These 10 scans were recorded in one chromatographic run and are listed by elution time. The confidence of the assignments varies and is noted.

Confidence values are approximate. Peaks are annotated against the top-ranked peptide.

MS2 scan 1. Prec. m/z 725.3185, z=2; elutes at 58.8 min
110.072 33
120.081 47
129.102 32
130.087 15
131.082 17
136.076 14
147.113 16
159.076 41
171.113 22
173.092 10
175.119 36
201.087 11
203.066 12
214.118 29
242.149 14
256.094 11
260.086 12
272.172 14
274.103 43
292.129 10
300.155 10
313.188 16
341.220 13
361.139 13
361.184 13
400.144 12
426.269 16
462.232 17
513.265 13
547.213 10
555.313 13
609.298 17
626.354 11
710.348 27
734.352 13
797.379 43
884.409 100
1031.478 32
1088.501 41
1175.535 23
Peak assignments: imm. F (120.081); a2+ (131.082); b2+ (159.076); y1+ (175.119); internal DS (203.066); b3-H2O+ (256.094); internal GDS (260.086); b3+ (274.103); internal SGF (292.129); b4+ (361.139); y3+ (361.184); b5-H2O+ (400.144); y4+ (462.232); b6-H2O+ (547.213); y5+ (609.298); y6+ (710.348); y7+ (797.379); y8+ (884.409); y9+ (1031.478); y10+ (1088.501); y11+ (1175.535)
Best candidate: TGDSGFSSTFTGER via the M+1 peak (prob. 99%)
Mods: none
Intensity explained: 65%
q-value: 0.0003
Precursor neutral mass: 1448.622 Da (M+1 peak)

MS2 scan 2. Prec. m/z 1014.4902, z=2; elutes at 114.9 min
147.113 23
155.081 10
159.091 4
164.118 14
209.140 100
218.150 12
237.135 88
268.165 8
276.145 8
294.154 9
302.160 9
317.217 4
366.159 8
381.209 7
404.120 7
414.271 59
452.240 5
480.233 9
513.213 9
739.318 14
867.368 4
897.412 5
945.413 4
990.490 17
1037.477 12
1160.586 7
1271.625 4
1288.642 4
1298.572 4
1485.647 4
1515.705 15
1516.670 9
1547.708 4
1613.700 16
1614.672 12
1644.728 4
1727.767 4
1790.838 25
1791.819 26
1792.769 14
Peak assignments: y1+ (147.113); internal PG (155.081); imm. W (159.091); a2+ (209.140); b2+ (237.135); internal PGI (268.165); b3-H2O+ (276.145); b3+ (294.154); y3+ (317.217); y4+ (414.271); a4+ (452.240); b4+ (480.233); b7+ (739.318); b8+ (867.368); y10+ (990.490); b10+ (1037.477); y12+ (1160.586); y13-NH3+ (1271.625); y13+ (1288.642); b13+ (1298.572); y16+ (1547.708); b16+ (1613.700); y18+ (1790.838)
Best candidate: HVGWGSDQGIGGFGEEPGIK via the M+1 peak (prob. 99%)
Mods: none
Intensity explained: 73%
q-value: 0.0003
Precursor neutral mass: 2026.966 Da (M+1 peak)

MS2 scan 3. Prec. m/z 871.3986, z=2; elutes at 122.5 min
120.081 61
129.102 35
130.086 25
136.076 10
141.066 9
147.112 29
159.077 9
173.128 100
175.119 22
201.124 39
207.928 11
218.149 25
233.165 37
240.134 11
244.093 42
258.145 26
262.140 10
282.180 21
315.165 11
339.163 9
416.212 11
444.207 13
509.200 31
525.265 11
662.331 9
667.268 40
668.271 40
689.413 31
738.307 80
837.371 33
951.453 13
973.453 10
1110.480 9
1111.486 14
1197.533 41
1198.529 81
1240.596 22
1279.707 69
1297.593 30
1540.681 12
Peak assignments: y1-H2O+ (129.102); y1-NH3+ (130.086); internal GT-H2O (141.066); y1+ (147.112); internal GT (159.077); a2+ (173.128); b2+ (201.124); b3-H2O+ (240.134); internal GGE (244.093); b3+ (258.145); y2+ (262.140); b4+ (315.165); a5+ (416.212); b5+ (444.207); y4+ (509.200); b6-H2O+ (525.265); y6+ (667.268); y6+ M+1 (668.271); y7+ (738.307); y8+ (837.371); y10+ (1110.480); y10+ M+1 (1111.486); y11+ (1197.533); y11+ M+1 (1198.529)
Best candidate: SLGGEVSC[Carbamidomethyl]LVAGTSC[Carbamidomethyl]DK via the M+2 peak (prob. 99%)
Mods: carbamidomethylation on C8 and carbamidomethylation on C15
Intensity explained: 66%
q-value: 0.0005
Precursor neutral mass: 1740.783 Da (M+2 peak)

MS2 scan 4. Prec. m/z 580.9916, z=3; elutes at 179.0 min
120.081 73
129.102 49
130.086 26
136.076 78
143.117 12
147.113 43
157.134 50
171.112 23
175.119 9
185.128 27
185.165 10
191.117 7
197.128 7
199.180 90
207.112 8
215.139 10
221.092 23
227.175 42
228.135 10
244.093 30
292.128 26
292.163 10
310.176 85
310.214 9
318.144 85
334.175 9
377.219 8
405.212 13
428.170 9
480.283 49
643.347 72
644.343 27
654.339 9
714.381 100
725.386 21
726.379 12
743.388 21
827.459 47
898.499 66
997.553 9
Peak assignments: y1-H2O+ (129.102); y1-NH3+ (130.086); imm. Y (136.076); internal AV-CO (143.117); y1+ (147.113); internal AL-CO (157.134); internal AV (171.112); internal AL (185.128); a2+ (199.180); internal YG (221.092); b2+ (227.175); internal IN (228.135); internal NE (244.093); internal AYG (292.128); y2-H2O+ (292.163); y2+ (310.176); internal YGI (334.175); internal LAYG (405.212); y4+ (480.283); y5+ (643.347); b6-H2O+ (654.339); y6+ (714.381); b7-H2O+ (725.386); b7-NH3+ (726.379); b7+ (743.388); y7+ (827.459); y8+ (898.499); y9+ (997.553)
Best candidate: LINETTAVALAYGIYK via the M+1 peak (prob. 99%)
Mods: none
Intensity explained: 80%
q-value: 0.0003
Precursor neutral mass: 1739.953 Da (M+1 peak)

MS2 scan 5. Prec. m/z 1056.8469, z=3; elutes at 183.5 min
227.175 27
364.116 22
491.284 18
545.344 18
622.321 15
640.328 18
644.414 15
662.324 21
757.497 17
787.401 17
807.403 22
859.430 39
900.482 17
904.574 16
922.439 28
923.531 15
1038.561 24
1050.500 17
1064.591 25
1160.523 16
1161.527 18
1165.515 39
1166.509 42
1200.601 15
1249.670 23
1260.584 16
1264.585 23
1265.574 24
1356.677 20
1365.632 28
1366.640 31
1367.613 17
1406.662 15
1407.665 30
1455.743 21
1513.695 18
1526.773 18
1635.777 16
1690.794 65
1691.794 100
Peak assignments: y5+ (491.284); y6+ (622.321); b6+ (640.328); b7+ (787.401); y8+ (807.403); b8+ (900.482); y10+ (1050.500); y11+ (1165.515); y11+ M+1 (1166.509); y12+ (1264.585); b12+ (1356.677); y13+ (1365.632); y13+ M+1 (1366.640); b13+ (1455.743); b14+ (1526.773)
Best candidate: KDPEGLFLQDNVVAQFTVDENGQMTATAK via the M+2 peak (prob. 40%); or KDPEGLFLQDNVVAQFTVDEN[Deamidated]GQMTATAK via the M+1 peak (prob. 30%); or KDPEGLFLQDNVVAQ[Deamidated]FTVDENGQMTATAK via the M+1 peak (prob. 20%)
A deamidated peptide is hard to tell from a heavier isotope of the unmodified one.
Precursor neutral mass: 3167.519 Da (M+2 peak)

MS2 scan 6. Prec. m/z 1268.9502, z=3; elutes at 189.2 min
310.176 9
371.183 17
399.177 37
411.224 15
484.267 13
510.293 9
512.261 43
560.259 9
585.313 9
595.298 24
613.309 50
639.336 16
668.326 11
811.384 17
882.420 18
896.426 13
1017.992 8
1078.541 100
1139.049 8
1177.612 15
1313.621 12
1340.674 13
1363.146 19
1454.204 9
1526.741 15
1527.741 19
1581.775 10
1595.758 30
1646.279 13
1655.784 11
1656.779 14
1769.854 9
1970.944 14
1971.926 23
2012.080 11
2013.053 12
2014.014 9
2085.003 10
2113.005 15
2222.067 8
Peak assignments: y2+ (310.176); a4+ (371.183); b4+ (399.177); y3+ (411.224); a5+ (484.267); y4+ (510.293); b5+ (512.261); a6+ (585.313); b6-H2O+ (595.298); b6+ (613.309); y5+ (639.336); b14++ (668.326); y7+ (811.384); y8+ (882.420); b9+ (896.426); y10+ (1078.541); y11+ (1177.612); y12+ (1340.674); y14+ (1526.741); y14+ M+1 (1527.741); b16+ (1581.775); y15+ (1655.784); y15+ M+1 (1656.779)
Best candidate: GHGFITPADGGPDIFVHISDIEGEYVPVAGDEVTYK via the M+3 peak (prob. 99%)
Mods: none
Intensity explained: 70%
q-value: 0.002
Precursor neutral mass: 3803.829 Da (M+3 peak)

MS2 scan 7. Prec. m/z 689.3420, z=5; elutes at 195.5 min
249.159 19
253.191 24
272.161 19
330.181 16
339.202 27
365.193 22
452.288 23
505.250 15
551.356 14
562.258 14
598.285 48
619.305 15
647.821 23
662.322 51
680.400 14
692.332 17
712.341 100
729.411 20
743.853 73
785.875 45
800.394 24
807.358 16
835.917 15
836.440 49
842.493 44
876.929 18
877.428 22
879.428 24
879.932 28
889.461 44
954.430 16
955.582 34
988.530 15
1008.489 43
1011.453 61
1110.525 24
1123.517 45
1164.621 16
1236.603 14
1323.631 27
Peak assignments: internal LSA (272.161); b3+ (365.193); b8++ (505.250); y9++ (562.258); b10++ (598.285); b11++ (647.821); y11++ (662.322); b12++ (712.341); y12++ (743.853); b13++ (785.875); y13++ (800.394); y14++ (835.917); y6+ (836.440); b15-H2O++ (876.929); b15-H2O++ M+1 (877.428); y15++ (879.428); y15++ M+1 (879.932); y8+ (1008.489); y9+ (1123.517); y10+ (1236.603); y11+ (1323.631)
Best candidate: INHVFNHFADVEFLSALYSLDGDC[Carbamidomethyl]RPYLK via the M+2 peak (prob. 99%)
Mods: carbamidomethylation on C24
Intensity explained: 61%
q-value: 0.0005
Precursor neutral mass: 3441.674 Da (M+2 peak)

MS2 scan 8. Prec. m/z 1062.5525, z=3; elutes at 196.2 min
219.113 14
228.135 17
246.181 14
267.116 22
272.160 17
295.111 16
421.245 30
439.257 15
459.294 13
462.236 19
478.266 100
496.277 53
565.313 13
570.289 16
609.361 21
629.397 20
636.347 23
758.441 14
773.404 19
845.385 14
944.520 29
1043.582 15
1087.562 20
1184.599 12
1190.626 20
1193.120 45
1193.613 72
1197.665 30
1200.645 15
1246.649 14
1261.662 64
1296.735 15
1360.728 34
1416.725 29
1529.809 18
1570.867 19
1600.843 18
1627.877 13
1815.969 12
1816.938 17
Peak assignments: b2+ (228.135); b5+ (570.289); y21++ (1200.645)
Best candidate: NLDNLSQALSELSNLHAYNLRVDPVNFK via the M+1 peak (prob. 50%)
Precursor neutral mass: 3184.636 Da (M+1 peak)

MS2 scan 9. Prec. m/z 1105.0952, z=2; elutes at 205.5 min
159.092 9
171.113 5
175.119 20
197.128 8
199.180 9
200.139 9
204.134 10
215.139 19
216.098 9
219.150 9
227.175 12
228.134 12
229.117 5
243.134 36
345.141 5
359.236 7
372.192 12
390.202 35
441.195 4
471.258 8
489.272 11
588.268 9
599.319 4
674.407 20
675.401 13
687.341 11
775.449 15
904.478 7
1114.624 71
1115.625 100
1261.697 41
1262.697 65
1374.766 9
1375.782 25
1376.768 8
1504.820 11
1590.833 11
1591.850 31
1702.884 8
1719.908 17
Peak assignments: y1+ (175.119); internal VQ-CO (200.139); a2+ (215.139); internal QS (216.098); internal VQ (228.134); b2+ (243.134); internal QSE (345.141); y3+ (359.236); b3-H2O+ (372.192); b3+ (390.202); b4-H2O+ (471.258); b4+ (489.272); b5-H2O+ (599.319); y6+ (674.407); b6-NH3+ (687.341); y7+ (775.449); y8+ (904.478); y10+ (1114.624); y10+ M+1 (1115.625); y11+ (1261.697); y11+ M+1 (1262.697); y12+ (1374.766); y14+ (1590.833); y14+ M+1 (1591.850)
Best candidate: ELFVQSEIFPLETPAFAIR via the M+2 peak (prob. 98%)
Mods: none
Intensity explained: 78%
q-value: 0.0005
Precursor neutral mass: 2208.176 Da (M+2 peak)

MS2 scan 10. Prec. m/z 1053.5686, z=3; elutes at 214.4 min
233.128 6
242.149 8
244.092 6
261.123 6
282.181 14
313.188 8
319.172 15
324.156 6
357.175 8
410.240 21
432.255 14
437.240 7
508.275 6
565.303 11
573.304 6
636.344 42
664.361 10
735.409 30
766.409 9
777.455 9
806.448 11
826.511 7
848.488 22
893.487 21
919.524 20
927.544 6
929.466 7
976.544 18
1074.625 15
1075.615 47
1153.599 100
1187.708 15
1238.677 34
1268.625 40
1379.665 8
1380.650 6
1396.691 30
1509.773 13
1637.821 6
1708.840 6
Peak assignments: internal YP-CO (233.128); internal LQ (242.149); internal QD (244.092); internal YP (261.123); internal PIA (282.181); internal IAQ (313.188); y3+ (319.172); internal PPE (324.156); internal LQD (357.175); internal PIAQ (410.240); y4+ (432.255); internal PPEL (437.240); b5+ (508.275); b6+ (636.344); internal PPELQV (664.361); b7+ (735.409); y8+ (806.448); b8+ (848.488); y9+ (893.487); b9+ (919.524); b10+ (976.544); b11+ (1075.615); y11+ (1153.599); b12+ (1238.677); y12+ (1268.625); y13-NH3+ (1379.665); y13+ (1396.691); y14+ (1509.773); y15+ (1637.821)
Best candidate: APPELQVLAGVYPIAQLQDPYSAVGFLGSR via the M+2 peak (prob. 99%)
Mods: none
Intensity explained: 86%
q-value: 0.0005
Precursor neutral mass: 3157.684 Da (M+2 peak)

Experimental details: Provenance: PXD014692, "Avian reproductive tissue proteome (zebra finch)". Biological source: Taeniopygia guttata. Sample details: run type: fraction series; extract: RIPA buffer protein extract, SDS-PAGE in-gel tryptic digest. The digestion used trypsin. Instrument used: Q Exactive. Fragmentation used: HCD.